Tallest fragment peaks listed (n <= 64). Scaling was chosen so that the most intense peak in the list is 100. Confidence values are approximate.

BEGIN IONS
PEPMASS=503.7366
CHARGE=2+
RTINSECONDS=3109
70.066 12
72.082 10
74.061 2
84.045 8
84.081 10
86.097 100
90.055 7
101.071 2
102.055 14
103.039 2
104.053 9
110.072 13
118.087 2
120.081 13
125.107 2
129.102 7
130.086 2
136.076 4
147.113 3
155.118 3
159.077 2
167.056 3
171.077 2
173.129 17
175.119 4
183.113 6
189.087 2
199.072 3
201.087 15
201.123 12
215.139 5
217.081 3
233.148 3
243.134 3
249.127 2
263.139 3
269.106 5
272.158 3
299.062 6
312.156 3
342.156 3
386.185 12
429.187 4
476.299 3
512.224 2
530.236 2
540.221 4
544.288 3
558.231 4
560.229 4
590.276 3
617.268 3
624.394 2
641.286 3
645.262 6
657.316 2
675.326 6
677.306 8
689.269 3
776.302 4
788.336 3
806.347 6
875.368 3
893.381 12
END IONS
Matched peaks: {"118.087": "y1", "249.127": "y2", "386.185": "y3", "590.276": "y5", "677.306": "y6", "806.347": "y7", "893.381": "y8", "201.123": "b2", "788.336": "y7-18", "875.368": "y8-18", "183.113": "b2-18", "312.156": "b3-18", "173.129": "a2", "189.087": "internal SE-28", "199.072": "internal SE-18", "217.081": "internal SE", "269.106": "internal HM", "342.156": "internal GFH", "429.187": "internal SGFH", "72.082": "V immonium", "84.045": "E-18 immonium", "86.097": "L/I immonium", "102.055": "E immonium", "104.053": "M immonium", "110.072": "H immonium", "120.081": "F immonium"}
Top hit: LSESGFHMV
Conf.: 99%
Modified residues: none; Formula: C44H67N11O14S; Theoretical neutral mass: 1005.4590 Da; Precursor error: -0.3 ppm; Backbone bonds with an ion: 7 of 8; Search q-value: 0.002; Protein's organism: Homo sapiens; Specificity: one end was not made by the enzyme; Residues the ladder does not order: G5-F6

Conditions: The specimen is from Homo sapiens. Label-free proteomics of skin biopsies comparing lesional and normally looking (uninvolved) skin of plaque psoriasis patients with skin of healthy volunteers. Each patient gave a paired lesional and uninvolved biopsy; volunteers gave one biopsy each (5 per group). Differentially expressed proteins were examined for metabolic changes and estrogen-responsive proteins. Sample details: material: healthy skin; clinical group: healthy volunteer. Peptides were produced with trypsin as the protease. Instrument and fragmentation method: Q Exactive, HCD.